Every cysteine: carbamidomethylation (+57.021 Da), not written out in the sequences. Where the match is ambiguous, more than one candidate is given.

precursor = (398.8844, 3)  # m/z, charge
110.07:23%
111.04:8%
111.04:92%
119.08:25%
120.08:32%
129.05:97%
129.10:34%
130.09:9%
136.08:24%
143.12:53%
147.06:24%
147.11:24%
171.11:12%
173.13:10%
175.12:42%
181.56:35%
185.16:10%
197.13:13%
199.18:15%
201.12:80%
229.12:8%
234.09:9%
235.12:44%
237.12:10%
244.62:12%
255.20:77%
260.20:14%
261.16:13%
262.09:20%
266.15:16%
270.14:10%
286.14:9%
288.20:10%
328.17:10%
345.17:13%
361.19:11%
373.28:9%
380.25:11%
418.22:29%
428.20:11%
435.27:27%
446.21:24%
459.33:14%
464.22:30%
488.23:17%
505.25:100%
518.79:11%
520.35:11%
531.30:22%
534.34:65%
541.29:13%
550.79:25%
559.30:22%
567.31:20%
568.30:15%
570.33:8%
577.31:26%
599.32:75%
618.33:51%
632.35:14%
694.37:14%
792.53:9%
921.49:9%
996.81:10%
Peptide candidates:
1. HPQTIISGWR - 0.99
PTMs: none; Precursor mass error: +0.7 ppm; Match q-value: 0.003; Protein match: T-complex protein 1 subunit beta (Cct2, P80314); Organism: Mus musculus; Observed mass: 1193.631 Da; Order not fixed by the main ion series: H1-P2, Q3-T4, G8-W9
Peaks accounted for: [(110.07, "imm H"), (175.12, "y1"), (235.12, "b2"), (345.17, "b3-H2O"), (418.22, "y3"), (446.21, "b4-H2O"), (464.22, "b4"), (505.25, "y4"), (559.30, "b5-H2O"), (577.31, "b5"), (618.33, "y5")]

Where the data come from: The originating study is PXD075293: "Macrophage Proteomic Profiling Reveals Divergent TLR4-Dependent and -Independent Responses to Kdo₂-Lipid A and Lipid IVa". The analysed material came from Mus musculus. Conditions of this sample: strain: immortalized bone-marrow-derived macrophages (iBMDM); material: cells; genotype: wild type; treatment: Pam3CSK4 priming then transfected Kdo2-lipid A (double stimulation); time: 6 h priming then 24 h transfection. Digestion enzyme: trypsin. The mass spectrometer used was LTQ Orbitrap Elite, with HCD as the fragmentation method.